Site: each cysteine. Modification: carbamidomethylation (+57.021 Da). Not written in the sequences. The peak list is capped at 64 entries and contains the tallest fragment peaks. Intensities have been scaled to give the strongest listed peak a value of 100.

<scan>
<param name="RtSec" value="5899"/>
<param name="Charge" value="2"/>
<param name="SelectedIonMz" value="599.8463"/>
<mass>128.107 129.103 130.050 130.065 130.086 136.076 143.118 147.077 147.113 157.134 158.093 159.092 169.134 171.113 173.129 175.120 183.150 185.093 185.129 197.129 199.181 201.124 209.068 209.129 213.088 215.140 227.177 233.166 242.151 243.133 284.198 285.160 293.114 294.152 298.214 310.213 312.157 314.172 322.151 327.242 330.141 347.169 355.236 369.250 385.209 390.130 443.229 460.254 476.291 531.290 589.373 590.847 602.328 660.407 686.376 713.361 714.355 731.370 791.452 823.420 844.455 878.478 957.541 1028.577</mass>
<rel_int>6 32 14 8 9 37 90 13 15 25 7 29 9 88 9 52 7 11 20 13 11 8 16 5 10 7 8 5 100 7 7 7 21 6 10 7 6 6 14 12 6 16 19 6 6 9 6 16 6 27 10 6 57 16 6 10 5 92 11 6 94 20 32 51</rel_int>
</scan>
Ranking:
- AVALLEAALGDR (firm)
Elemental formula: C52H91N15O17
Monoisotopic mass: 1197.6717 Da
Intensity explained: 68%
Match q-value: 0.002
Peak identities: 242.151 is b(3) | 844.455 is y(8) | 731.370 is y(7) | 143.118 is a(2) | 171.113 is b(2) | 602.328 is y(6) | 175.120 is y(1) | 1028.577 is y(10) | 957.541 is y(9) | 531.290 is y(5) | 157.134 is internal-AL-CO | 185.129 is internal-AL | 355.236 is b(4) | 347.169 is y(3) | 460.254 is y(4) | 327.242 is a(4) | 199.181 is internal-LL-CO | 298.214 is internal-ALL | 713.361 is y(7)-H2O | 227.177 is internal-LL | 284.198 is internal-VAL | 215.140 is internal-LE-CO | 158.093 is y(1)-NH3 | 243.133 is internal-LE | 443.229 is y(4)-NH3 | 314.172 is internal-LEA | 385.209 is internal-LEAA | 330.141 is y(3)-NH3

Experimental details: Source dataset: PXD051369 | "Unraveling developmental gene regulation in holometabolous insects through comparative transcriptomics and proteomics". Sample species: Bombyx mori. Sample conditions: material: whole animal; time: pupa, day 3 post-pupation; stage: pupa. Digestion: trypsin. The spectra come from Orbitrap Exploris 480, and fragmentation was by HCD.